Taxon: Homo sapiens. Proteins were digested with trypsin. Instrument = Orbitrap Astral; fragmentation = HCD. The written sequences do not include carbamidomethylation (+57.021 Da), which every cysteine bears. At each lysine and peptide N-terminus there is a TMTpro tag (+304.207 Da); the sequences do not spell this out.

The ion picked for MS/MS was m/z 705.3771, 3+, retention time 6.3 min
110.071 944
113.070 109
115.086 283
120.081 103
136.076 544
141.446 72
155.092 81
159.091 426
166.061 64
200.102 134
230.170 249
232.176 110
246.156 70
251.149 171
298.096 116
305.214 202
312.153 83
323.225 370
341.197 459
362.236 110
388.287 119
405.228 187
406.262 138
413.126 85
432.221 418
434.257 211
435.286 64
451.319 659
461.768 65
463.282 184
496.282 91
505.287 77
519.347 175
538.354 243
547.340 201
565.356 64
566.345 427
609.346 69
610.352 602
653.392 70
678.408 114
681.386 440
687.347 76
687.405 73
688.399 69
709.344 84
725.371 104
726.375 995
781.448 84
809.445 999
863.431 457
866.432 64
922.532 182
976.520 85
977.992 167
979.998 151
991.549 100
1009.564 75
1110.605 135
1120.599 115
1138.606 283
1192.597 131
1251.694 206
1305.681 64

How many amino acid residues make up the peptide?
The peptide is 13 residues long.

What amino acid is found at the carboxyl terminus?
Lysine (K).

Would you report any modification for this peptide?
No reportable modification.

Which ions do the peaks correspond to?
ion	m/z
y1+	451.319
y2+	566.345
y3+	726.375
y4+	863.431
y4++	432.221
y5+	976.520
y7+	1192.597
y8+	1305.681
b1+	362.236
b2+	463.282
b3+	610.352
b4+	681.386
b5+	809.445
b6+	922.532
b7+	1009.564
b8+	1138.606
b9+	1251.694
y3-NH3+	709.344
b7-H2O+	991.549
b8-H2O+	1120.599
a2+	435.286
a4+	653.392
a5+	781.448
a8+	1110.605
int. AQ	200.102
int. LH	251.149
int. HC	298.096
int. HCD	413.126
immonium H	110.071
immonium F	120.081
cleaved tag	305.214

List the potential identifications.
GTFAQLSELHCDK - almost certain, 99%

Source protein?
Hemoglobin subunit gamma-2 (HBG2, P69892), residues 84 to 96 (not unique: other genes encoding it, 1).

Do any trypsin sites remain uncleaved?
None were missed.

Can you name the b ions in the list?
b1, b2, b3, b4, b5, b6, b7, b8 and b9.

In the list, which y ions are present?
y1, y2, y3, y4, y5, y7 and y8.